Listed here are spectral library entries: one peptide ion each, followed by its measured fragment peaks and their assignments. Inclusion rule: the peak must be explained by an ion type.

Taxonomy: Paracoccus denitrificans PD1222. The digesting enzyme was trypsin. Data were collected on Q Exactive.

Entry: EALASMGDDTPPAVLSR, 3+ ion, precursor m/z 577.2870
143.118 8 AV-CO internal
157.134 6 AL-CO internal
158.093 4 y1-NH3
171.113 6 AV internal
173.093 18 a2
173.129 19 LS-CO internal
175.119 28 y1
183.077 4 b2-H2O
185.129 7 AL internal
185.166 23 VL-CO internal
191.085 7 SM-CO internal
201.087 26 b2
201.124 9 LS internal
213.159 10 VL internal
219.080 7 SM internal
268.167 9 PAV internal
296.160 27 b3-H2O
314.172 6 b3
321.701 22 y6++
367.196 5 b4-H2O
370.227 73 y7++
375.238 5 y3
389.130 7 GDDT internal
472.241 6 b5
474.303 17 y4
545.343 9 y5
642.394 100 y6
739.448 74 y7
840.489 6 y8
1127.580 5 y11
Confidence in the match: firm

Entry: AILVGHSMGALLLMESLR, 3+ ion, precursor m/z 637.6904
157.134 59 a2
158.093 9 y1-NH3
175.120 64 y1
185.129 58 b2
185.165 44 LV-CO internal
199.181 23 IL-CO internal
201.124 8 SL internal
213.160 10 LV internal
227.176 9 IL internal
242.151 7 GAL internal
298.213 10 b3
375.234 20 y3
469.246 9 b10++
504.279 44 y4
635.321 100 y5
748.402 82 y6
861.489 30 y7
866.458 12 b9
937.494 63 b10
1050.579 62 b11
1163.664 11 b12
Confidence in the match: firm

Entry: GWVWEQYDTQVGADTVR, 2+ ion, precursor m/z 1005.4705
159.092 24 imm(W)
175.119 19 y1
216.113 8 a2
244.108 100 b2
286.154 14 WV internal
316.130 20 WE internal
343.178 39 b3
375.236 25 y3
444.192 8 WEQ internal
490.263 8 y4
529.257 7 b4
618.322 58 y6
658.299 6 b5
717.392 25 y7
845.451 17 y8
946.496 36 y9
1061.532 44 y10
1224.593 48 y11
1334.633 7 y12-H2O
1335.622 18 y12-NH3
1352.647 40 y12
1481.686 46 y13
1667.782 38 y14
Confidence in the match: firm